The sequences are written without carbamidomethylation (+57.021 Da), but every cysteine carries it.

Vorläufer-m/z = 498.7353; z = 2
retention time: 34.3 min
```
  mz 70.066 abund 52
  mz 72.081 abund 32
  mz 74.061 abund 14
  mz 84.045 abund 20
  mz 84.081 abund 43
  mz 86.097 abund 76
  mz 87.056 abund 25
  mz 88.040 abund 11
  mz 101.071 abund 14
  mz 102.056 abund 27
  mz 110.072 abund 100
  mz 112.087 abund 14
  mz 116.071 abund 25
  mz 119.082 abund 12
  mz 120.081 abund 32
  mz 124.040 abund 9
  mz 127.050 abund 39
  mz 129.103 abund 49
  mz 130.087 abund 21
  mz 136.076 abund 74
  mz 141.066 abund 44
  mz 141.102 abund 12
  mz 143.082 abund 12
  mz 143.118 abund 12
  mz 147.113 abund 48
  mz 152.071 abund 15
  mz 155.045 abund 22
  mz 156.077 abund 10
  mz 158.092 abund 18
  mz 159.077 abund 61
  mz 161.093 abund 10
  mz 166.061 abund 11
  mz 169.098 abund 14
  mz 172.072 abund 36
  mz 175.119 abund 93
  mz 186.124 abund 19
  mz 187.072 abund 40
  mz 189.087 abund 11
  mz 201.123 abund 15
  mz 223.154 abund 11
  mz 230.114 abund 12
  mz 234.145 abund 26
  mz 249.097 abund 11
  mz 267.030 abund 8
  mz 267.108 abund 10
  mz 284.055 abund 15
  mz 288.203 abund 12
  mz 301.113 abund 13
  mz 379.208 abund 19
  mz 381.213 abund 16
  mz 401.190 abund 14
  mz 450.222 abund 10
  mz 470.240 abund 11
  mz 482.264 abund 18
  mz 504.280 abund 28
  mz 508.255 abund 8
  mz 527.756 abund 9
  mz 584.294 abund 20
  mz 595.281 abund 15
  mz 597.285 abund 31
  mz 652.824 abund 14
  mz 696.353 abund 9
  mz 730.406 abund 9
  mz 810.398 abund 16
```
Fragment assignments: 147.113 -> y1 +K | 234.145 -> y2 +S | 381.213 -> y3 +F | 482.264 -> y4 +T | 597.285 -> y5 +D | 696.353 -> y6 +V | 810.398 -> y7 +N | 187.072 -> b2 +GE | 301.113 -> b3 +N | 129.103 -> y1-H2O | 130.087 -> y1-NH3 | 159.077 -> a2 | 72.081 -> imm. V | 74.061 -> imm. T | 84.045 -> imm. E-H2O | 84.081 -> imm. K-NH3 | 87.056 -> imm. N | 88.040 -> imm. D | 102.056 -> imm. E | 120.081 -> imm. F
Call: GENVDTFSK (prob. 99%)
Precursor error: +0.1 ppm
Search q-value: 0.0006
Protein match: GHMP kinase C-terminal domain-containing protein (mvk-1, A0A8S4QB65)
Protein's organism: Caenorhabditis elegans
Stretches of unproven order: G1-E2

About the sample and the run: The study's record names Caenorhabditis elegans and Homo sapiens. Digestion of the proteins employed trypsin. Note that the data were acquired on Q Exactive HF with HCD fragmentation.